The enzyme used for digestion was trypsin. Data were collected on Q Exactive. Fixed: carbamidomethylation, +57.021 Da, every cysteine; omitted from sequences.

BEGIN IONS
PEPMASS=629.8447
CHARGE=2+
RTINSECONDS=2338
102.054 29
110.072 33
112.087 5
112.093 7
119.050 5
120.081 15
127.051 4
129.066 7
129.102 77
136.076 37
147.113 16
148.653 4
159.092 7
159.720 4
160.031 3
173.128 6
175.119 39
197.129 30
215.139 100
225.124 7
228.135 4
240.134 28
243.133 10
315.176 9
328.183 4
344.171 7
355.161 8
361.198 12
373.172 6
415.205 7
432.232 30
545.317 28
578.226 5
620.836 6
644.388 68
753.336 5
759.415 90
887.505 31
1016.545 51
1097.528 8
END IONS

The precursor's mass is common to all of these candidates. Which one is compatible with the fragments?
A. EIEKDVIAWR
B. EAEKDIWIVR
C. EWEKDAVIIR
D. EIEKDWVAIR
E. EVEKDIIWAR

Answer A: EIEKDVIAWR.

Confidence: near certain
Fragment annotation: 215.14 -> a2; 759.42 -> y6; 644.39 -> y5; 1016.55 -> y8; 175.12 -> y1; 887.51 -> y7; 432.23 -> y3; 102.05 -> a1; 545.32 -> y4; 361.20 -> y2; 243.13 -> b2; 355.16 -> internal EKD-H2O; 159.09 -> immonium W; 344.17 -> y2-NH3; 225.12 -> b2-H2O; 415.21 -> y3-NH3; 373.17 -> internal EKD; 620.84 -> parent-H2O 2+; 112.09 -> immonium R-NH3; 328.18 -> internal DVI